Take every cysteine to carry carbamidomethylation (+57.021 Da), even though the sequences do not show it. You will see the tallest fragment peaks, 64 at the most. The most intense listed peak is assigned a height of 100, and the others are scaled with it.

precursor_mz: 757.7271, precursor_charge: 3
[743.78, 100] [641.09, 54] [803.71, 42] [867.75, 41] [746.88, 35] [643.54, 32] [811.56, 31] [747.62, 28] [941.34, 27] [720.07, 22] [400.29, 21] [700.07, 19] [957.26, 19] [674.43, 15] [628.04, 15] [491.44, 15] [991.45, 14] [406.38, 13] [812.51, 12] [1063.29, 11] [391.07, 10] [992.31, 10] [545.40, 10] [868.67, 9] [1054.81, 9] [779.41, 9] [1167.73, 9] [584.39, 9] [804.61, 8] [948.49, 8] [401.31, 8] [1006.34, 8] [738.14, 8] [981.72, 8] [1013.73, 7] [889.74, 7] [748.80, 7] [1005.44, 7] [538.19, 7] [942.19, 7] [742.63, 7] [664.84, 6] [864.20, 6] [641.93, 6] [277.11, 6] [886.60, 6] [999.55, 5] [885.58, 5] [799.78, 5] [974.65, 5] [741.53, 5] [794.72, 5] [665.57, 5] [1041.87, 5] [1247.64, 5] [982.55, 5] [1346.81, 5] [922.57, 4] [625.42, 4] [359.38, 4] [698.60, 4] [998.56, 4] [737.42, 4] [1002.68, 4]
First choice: [Carbamyl]-AFEFKLPDIGEGIHEGEIVK 80%
What each peak is:
- y3+, 359.38
- y5+, 545.40
- y6+, 674.43
- y7+, 811.56
- y7++, 406.38
- y9+, 981.72
- y9++, 491.44
- y11+, 1167.73
- y11++, 584.39
- y12++, 641.09
- y13++, 698.60
- y14++, 746.88
- y15++, 803.71
- y16++, 867.75
- y17++, 941.34
- y17+++, 628.04
- y19+++, 720.07
- b3+, 391.07
- b4+, 538.19
- b6+, 779.41
- b8+, 991.45
- b14++, 799.78
- b15++, 864.20
- b17++, 957.26
- b18++, 1013.73
- b19++, 1063.29
- b8-NH3+, 974.65
- y7+ iso1, 812.51
- y9+ iso1, 982.55
- b8+ iso1, 992.31

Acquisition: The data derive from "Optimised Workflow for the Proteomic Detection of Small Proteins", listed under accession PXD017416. The sample material stems from Bacillus subtilis subsp. subtilis str. 168. Sample details: strain: 168 trp+; material: cells; extract: Lys-C digest; method: LTQ Orbitrap Elite, CID. The fragments were produced by CID. The fragment scans are low resolution (about ±0.5 m/z).